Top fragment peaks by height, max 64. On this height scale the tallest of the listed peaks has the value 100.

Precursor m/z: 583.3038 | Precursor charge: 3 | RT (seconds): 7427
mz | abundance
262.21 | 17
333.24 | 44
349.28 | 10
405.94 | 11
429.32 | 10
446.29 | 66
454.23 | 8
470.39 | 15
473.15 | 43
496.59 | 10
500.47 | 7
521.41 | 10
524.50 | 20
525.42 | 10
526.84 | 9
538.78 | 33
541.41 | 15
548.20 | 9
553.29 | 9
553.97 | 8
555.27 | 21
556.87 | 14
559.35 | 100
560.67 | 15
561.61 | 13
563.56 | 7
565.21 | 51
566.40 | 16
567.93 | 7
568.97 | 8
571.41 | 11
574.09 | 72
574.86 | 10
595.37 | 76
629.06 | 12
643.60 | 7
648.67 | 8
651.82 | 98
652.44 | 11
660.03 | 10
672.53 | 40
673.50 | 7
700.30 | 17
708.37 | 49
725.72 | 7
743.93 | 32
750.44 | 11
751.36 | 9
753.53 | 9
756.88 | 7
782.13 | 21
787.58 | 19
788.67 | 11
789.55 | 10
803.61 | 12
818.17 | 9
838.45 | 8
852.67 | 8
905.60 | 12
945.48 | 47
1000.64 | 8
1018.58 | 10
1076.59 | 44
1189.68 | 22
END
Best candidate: FGVH[+57.0215]GENFMILLASR
Estimated probability: 35%
Runners-up: [+57.0215]-FGVHGENFMILLASR [25%]
Localization is not certain.
Marked peaks (first sequence): 262.21 (y2+), 333.24 (y3+), 429.32 (y4-NH3+), 446.29 (y4+), 473.15 (b8++), 538.78 (b9++), 541.41 (y5-H2O+), 555.27 (b5+), 559.35 (y5+), 595.37 (b10++), 651.82 (b11++), 672.53 (y6+), 673.50 (y6+ iso1), 708.37 (b12++), 743.93 (b13++), 787.58 (b14++), 803.61 (y7+), 945.48 (b8+), 1076.59 (b9+), 1189.68 (b10+)

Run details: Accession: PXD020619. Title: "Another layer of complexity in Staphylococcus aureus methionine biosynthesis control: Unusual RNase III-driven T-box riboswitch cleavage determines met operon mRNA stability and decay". In terms of species, the sample is from Staphylococcus aureus subsp. aureus str. Newman. Experimental condition: strain: Newman; material: cells; medium: chemically defined medium without methionine; treatment: methionine addition after methionine deprivation; dose: 10 mM methionine; time: 60 min after methionine addition; method: Orbitrap Elite, label-free. Proteolysis: trypsin. Dissociation method: CID. Fragment tolerance: 0.5 m/z.